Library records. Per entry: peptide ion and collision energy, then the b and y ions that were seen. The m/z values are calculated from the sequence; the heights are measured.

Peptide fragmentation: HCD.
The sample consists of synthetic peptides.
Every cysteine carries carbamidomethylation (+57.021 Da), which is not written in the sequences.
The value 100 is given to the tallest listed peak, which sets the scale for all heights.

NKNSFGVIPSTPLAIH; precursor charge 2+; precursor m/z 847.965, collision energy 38
ion at 156.077, 100 [y1] | ion at 243.145, 23 [b2] | ion at 269.161, 28 [y2] | ion at 340.198, 13 [y3] | ion at 357.188, 14 [b3] | ion at 444.220, 6 [b4]
ion at 453.282, 1 [y4] | ion at 550.335, 37 [y5] | ion at 591.289, 3 [b5] | ion at 648.310, 2 [b6] | ion at 651.382, 5 [y6] | ion at 738.414, 3 [y7]
ion at 747.378, 9 [b7] | ion at 835.467, 31 [y8] | ion at 860.462, 10 [b8] | ion at 948.551, 7 [y9] | ion at 1104.641, 5 [y11] | ion at 1145.595, 3 [b11]
ion at 1251.710, 2 [y12] | ion at 1338.742, 2 [y13] | ion at 1452.785, 1 [y14]

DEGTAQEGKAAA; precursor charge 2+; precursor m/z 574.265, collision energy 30
ion at 161.092, 30 [y2] | ion at 232.129, 5 [y3] | ion at 245.077, 100 [b2] | ion at 302.098, 38 [b3] | ion at 360.224, 10 [y4] | ion at 373.196, 9 [y8++]
ion at 403.146, 32 [b4] | ion at 417.246, 44 [y5] | ion at 452.230, 6 [y10++] | ion at 458.704, 12 [b9++] | ion at 474.183, 10 [b5] | ion at 494.223, 20 [b10++]
ion at 529.741, 7 [b11++] | ion at 546.288, 41 [y6] | ion at 602.242, 6 [b6] | ion at 674.347, 37 [y7] | ion at 731.284, 8 [b7] | ion at 745.384, 65 [y8]
ion at 788.306, 5 [b8] | ion at 846.432, 13 [y9] | ion at 903.453, 51 [y10] | ion at 916.401, 13 [b9] | ion at 987.438, 27 [b10] | ion at 1058.475, 5 [b11]

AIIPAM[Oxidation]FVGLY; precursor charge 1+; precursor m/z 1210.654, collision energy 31
ion at 182.081, 9 [y1] | ion at 185.128, 33 [b2] | ion at 295.165, 9 [y2] | ion at 298.213, 27 [b3] | ion at 395.265, 19 [b4] | ion at 451.255, 9 [y4]
ion at 466.302, 16 [b5] | ion at 598.324, 10 [y5] | ion at 613.338, 24 [b6] | ion at 745.359, 11 [y6] | ion at 760.406, 37 [b7] | ion at 859.475, 19 [b8]
ion at 913.449, 100 [y8] | ion at 916.496, 50 [b9] | ion at 1026.533, 24 [y9] | ion at 1029.580, 9 [b10]

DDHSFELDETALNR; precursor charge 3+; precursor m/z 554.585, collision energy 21
ion at 175.119, 5 [y1] | ion at 237.145, 6 [y4++] | ion at 287.669, 20 [y5++] | ion at 289.162, 25 [y2] | ion at 352.190, 7 [y6++] | ion at 366.135, 7 [b6++]
ion at 368.120, 3 [b3] | ion at 402.246, 87 [y3] | ion at 409.704, 8 [y7++] | ion at 422.677, 12 [b7++] | ion at 455.152, 4 [b4] | ion at 466.246, 6 [y8++]
ion at 473.283, 100 [y4] | ion at 480.191, 30 [b8++] | ion at 544.712, 33 [b9++] | ion at 574.331, 89 [y5] | ion at 595.236, 31 [b10++] | ion at 602.221, 7 [b5]
ion at 630.754, 5 [b11++] | ion at 687.296, 1 [b12++] | ion at 703.373, 31 [y6] | ion at 731.263, 60 [b6] | ion at 818.400, 24 [y7] | ion at 844.347, 32 [b7]
ion at 931.484, 1 [y8] | ion at 959.374, 31 [b8] | ion at 1088.417, 20 [b9] | ion at 1189.464, 2 [b10] | ion at 1260.501, 2 [b11]

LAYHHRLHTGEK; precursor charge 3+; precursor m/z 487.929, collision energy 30
ion at 147.113, 20 [y1] | ion at 185.128, 24 [b2] | ion at 333.177, 7 [y3] | ion at 389.709, 6 [b6++] | ion at 420.738, 12 [y7++] | ion at 434.225, 12 [y4]
ion at 485.251, 10 [b4] | ion at 489.267, 56 [y8++] | ion at 514.780, 7 [b8++] | ion at 557.797, 64 [y9++] | ion at 571.283, 6 [y5] | ion at 593.815, 6 [b10++]
ion at 622.310, 5 [b5] | ion at 639.329, 100 [y10++] | ion at 658.336, 39 [b11++] | ion at 674.847, 95 [y11++] | ion at 684.367, 2 [y6] | ion at 840.469, 6 [y7]
ion at 977.528, 13 [y8]

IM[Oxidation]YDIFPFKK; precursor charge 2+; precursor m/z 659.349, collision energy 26
ion at 147.113, 7 [y1] | ion at 261.127, 43 [b2] | ion at 275.208, 6 [y2] | ion at 422.276, 2 [y3] | ion at 424.190, 7 [b3] | ion at 519.329, 36 [y4]
ion at 529.289, 4 [y8++] | ion at 539.217, 14 [b4] | ion at 602.807, 45 [y9++] | ion at 652.301, 7 [b5] | ion at 666.397, 21 [y5] | ion at 779.481, 15 [y6]
ion at 799.370, 7 [b6] | ion at 894.508, 20 [y7] | ion at 1043.491, 2 [b8] | ion at 1057.572, 100 [y8] | ion at 1171.586, 1 [b9] | ion at 1204.607, 8 [y9]

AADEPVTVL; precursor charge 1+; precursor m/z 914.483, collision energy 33
ion at 143.081, 24 [b2] | ion at 231.170, 7 [y2] | ion at 258.108, 100 [b3] | ion at 332.218, 21 [y3] | ion at 387.151, 59 [b4] | ion at 484.204, 37 [b5]
ion at 528.339, 65 [y5] | ion at 583.272, 22 [b6] | ion at 684.320, 20 [b7] | ion at 783.388, 6 [b8]

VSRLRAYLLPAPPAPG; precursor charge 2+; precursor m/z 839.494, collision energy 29
ion at 173.092, 28 [y2] | ion at 341.182, 5 [y4] | ion at 343.209, 4 [b3] | ion at 438.235, 100 [y5] | ion at 536.835, 9 [b9++] | ion at 585.361, 6 [b10++]
ion at 606.325, 11 [y7] | ion at 620.880, 20 [b11++] | ion at 669.406, 24 [b12++] | ion at 717.933, 20 [b13++] | ion at 719.409, 5 [y8] | ion at 746.443, 4 [y14++]
ion at 753.451, 59 [b14++] | ion at 959.578, 4 [b8] | ion at 1072.663, 11 [b9] | ion at 1240.752, 28 [b11] | ion at 1335.778, 5 [y13] | ion at 1505.895, 3 [b14]

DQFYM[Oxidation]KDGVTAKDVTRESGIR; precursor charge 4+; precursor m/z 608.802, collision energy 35
ion at 175.119, 39 [y1] | ion at 244.093, 100 [b2] | ion at 288.203, 3 [y2] | ion at 345.224, 1 [y3] | ion at 359.204, 1 [y6++] | ion at 387.551, 6 [y10+++]
ion at 391.161, 14 [b3] | ion at 409.728, 3 [y7++] | ion at 411.230, 6 [y11+++] | ion at 432.257, 9 [y4] | ion at 444.913, 22 [y12+++] | ion at 459.262, 48 [y8++]
ion at 477.935, 2 [y13+++] | ion at 496.942, 12 [y14+++] | ion at 516.775, 35 [y9++] | ion at 535.285, 5 [y15+++] | ion at 554.225, 4 [b4] | ion at 561.299, 5 [y5]
ion at 577.983, 21 [y16+++] | ion at 580.823, 43 [y10++] | ion at 616.341, 51 [y11++] | ion at 626.995, 22 [y17+++] | ion at 666.865, 93 [y12++] | ion at 681.349, 19 [y18+++]
ion at 716.399, 9 [y13++] | ion at 717.400, 3 [y6] | ion at 730.372, 19 [y19+++] | ion at 744.910, 45 [y14++] | ion at 802.424, 46 [y15++] | ion at 866.471, 22 [y16++]
ion at 917.516, 2 [y8] | ion at 939.989, 3 [y17++] | ion at 1001.403, 3 [b8]

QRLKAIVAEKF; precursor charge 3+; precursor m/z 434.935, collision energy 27
ion at 166.086, 53 [y1] | ion at 263.677, 5 [b4++] | ion at 285.167, 6 [b2] | ion at 294.181, 39 [y2] | ion at 297.168, 7 [y5++] | ion at 299.195, 30 [b5++]
ion at 353.710, 5 [y6++] | ion at 355.737, 41 [b6++] | ion at 398.251, 7 [b3] | ion at 405.271, 12 [b7++] | ion at 423.224, 16 [y3] | ion at 440.790, 6 [b8++]
ion at 494.261, 77 [y4] | ion at 505.311, 11 [b9++] | ion at 526.346, 52 [b4] | ion at 569.359, 32 [b10++] | ion at 593.329, 100 [y5] | ion at 597.383, 55 [b5]
ion at 706.413, 17 [y6] | ion at 710.467, 19 [b6] | ion at 777.451, 8 [y7] | ion at 809.536, 8 [b7] | ion at 880.573, 6 [b8] | ion at 1009.615, 16 [b9]